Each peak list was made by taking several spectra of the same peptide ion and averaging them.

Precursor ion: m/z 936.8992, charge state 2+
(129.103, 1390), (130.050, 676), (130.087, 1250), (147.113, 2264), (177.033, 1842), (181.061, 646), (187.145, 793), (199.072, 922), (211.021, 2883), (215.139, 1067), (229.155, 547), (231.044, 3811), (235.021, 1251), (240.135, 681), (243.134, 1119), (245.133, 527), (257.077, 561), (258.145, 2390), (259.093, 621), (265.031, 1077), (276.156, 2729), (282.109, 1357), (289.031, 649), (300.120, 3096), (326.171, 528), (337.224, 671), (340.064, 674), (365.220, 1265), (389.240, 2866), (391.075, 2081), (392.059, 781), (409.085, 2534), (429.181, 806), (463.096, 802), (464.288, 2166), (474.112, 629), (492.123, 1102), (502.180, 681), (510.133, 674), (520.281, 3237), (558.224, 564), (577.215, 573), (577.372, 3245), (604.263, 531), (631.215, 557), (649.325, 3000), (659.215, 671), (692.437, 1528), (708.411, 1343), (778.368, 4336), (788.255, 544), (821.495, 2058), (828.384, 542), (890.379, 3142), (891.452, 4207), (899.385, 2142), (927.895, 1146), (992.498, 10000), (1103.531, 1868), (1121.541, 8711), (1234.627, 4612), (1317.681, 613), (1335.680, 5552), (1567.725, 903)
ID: EC[Glutathione]TLETLEEMLEK
How sure: firm
Theoretical neutral mass: 1871.7839 Da
Cleavages seen: 11 of 12
Order not shown by the fragments: E1-C2
Fragment annotation:
(129.103, 1390) (y1-H2O), (130.050, 676) (?), (130.087, 1250) (y1-NH3), (147.113, 2264) (y1), (177.033, 1842) (?), (181.061, 646) (?), (187.145, 793) (int(TL-CO)), (199.072, 922) (?), (211.021, 2883) (?), (215.139, 1067) (int(TL)), (229.155, 547) (?), (231.044, 3811) (?), (235.021, 1251) (?), (240.135, 681) (?), (243.134, 1119) (int(LE)), (245.133, 527) (int(ML)), (257.077, 561) (?), (258.145, 2390) (y2-H2O), (259.093, 621) (int(EE)), (265.031, 1077) (?), (276.156, 2729) (y2), (282.109, 1357) (?), (289.031, 649) (?), (300.120, 3096) (?), (326.171, 528) (?), (337.224, 671) (?), (340.064, 674) (?), (365.220, 1265) (?), (389.240, 2866) (y3), (391.075, 2081) (?), (392.059, 781) (?), (409.085, 2534) (?), (429.181, 806) (?), (463.096, 802) (?), (464.288, 2166) (?), (474.112, 629) (?), (492.123, 1102) (?), (502.180, 681) (?), (510.133, 674) (a2), (520.281, 3237) (y4), (558.224, 564) (?), (577.215, 573) (?), (577.372, 3245) (?), (604.263, 531) (?), (631.215, 557) (?), (649.325, 3000) (y5), (659.215, 671) (?), (692.437, 1528) (?), (708.411, 1343) (?), (778.368, 4336) (y6), (788.255, 544) (?), (821.495, 2058) (?), (828.384, 542) (?), (890.379, 3142) (?), (891.452, 4207) (y7), (899.385, 2142) (?), (927.895, 1146) (parent-H2O 2+), (992.498, 10000) (y8), (1103.531, 1868) (y9-H2O), (1121.541, 8711) (y9), (1234.627, 4612) (y10), (1317.681, 613) (?), (1335.680, 5552) (y11), (1567.725, 903) (?)

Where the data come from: Taxonomy: Escherichia coli. Fragment ions were generated by HCD.